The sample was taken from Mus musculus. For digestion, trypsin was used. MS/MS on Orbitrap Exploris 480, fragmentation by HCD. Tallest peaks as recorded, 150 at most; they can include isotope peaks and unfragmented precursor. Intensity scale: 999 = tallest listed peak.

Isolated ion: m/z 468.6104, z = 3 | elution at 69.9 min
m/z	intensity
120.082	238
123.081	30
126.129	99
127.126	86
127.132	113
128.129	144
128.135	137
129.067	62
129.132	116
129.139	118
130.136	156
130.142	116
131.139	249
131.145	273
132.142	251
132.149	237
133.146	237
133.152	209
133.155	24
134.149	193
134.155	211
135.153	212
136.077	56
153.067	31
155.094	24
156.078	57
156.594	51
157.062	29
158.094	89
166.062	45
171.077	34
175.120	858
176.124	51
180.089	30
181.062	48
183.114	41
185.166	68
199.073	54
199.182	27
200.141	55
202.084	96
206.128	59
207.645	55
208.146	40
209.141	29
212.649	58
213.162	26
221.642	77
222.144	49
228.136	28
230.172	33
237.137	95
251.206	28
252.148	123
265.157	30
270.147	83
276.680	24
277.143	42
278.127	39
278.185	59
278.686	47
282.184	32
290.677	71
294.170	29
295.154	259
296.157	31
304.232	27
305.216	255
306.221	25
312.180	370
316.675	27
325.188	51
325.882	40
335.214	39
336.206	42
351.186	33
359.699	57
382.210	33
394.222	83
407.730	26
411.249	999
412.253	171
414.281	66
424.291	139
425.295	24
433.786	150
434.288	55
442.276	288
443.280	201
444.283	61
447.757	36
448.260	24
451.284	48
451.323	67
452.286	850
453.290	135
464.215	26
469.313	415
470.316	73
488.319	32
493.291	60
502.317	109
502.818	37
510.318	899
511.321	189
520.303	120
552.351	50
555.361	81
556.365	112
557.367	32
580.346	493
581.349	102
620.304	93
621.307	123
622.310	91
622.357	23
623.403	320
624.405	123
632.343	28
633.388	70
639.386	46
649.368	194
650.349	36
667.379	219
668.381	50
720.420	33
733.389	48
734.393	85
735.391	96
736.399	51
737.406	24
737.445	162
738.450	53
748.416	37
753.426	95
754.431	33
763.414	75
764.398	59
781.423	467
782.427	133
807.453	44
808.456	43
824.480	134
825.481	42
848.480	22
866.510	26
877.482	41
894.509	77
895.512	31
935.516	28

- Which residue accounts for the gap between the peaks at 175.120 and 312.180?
  The separation is 137.060, consistent with histidine (H) at residue mass 137.059.

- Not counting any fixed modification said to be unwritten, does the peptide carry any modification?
  Yes, this peptide has a TMTpro tag on the N-terminus.

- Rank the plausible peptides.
  [TMTpro]-FQSNLVVHR (prob. 99%)

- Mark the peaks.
  411.25 is y3, 510.32 is y4, 175.12 is y1, 452.29 is b1, 580.35 is b2, 781.42 is b4, 312.18 is y2, 623.40 is y5, 131.15 is reporter, 295.15 is y2-17, 305.22 is tag ion, 132.14 is reporter, 131.14 is reporter, 120.08 is Imm-F, 133.15 is reporter, 132.15 is reporter, 667.38 is b3, 135.15 is reporter, 134.16 is reporter, 133.15 is reporter, 649.37 is b3-18, 134.15 is reporter, 511.32 is y4 isotope, 412.25 is y3 isotope, 737.45 is y6, 130.14 is reporter, 128.13 is reporter, 424.29 is a1, 128.14 is reporter, 453.29 is b1 isotope, 824.48 is y7, 782.43 is b4 isotope, 624.41 is y5 isotope, 129.14 is reporter, 130.14 is reporter, 129.13 is reporter, 127.13 is reporter, 581.35 is b2 isotope, 126.13 is reporter, 202.08 is internal-SN, 237.14 is internal-VH, 753.43 is a4, 158.09 is y1-17, 127.13 is reporter, 394.22 is y3-17, 894.51 is b5, 763.41 is b4-18, 185.17 is internal-LV-28, 493.29 is y4-17, 764.40 is b4-17, 206.13 is y3^2+, 200.14 is internal-NL-28, 738.45 is y6 isotope, 156.59 is y2^2+, 176.12 is y1 isotope, 668.38 is b3 isotope, 552.35 is a2, 639.39 is a3, 807.45 is y7-17, 808.46 is y7-17 isotope, 825.48 is y7 isotope, 336.21 is internal-VVH, 877.48 is b5-17, 650.35 is b3-17, 720.42 is y6-17, 754.43 is a4 isotope, 296.16 is y2-17 isotope, 895.51 is b5 isotope, 209.14 is internal-VH-28, 294.17 is y2-18, 935.52 is y8-17, 228.14 is internal-NL, 213.16 is internal-LV, 866.51 is a5, 306.22 is tag ion isotope, 425.30 is a1 isotope, 133.16 is reporter

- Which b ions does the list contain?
  b1, b2, b3, b4 and b5.

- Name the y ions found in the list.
  y1, y2, y3, y4, y5, y6 and y7.

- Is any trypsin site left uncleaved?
  Zero.

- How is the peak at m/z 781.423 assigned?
  mz=781.423; ion=b4; description=the first 4 residues (FQSN), charge 1+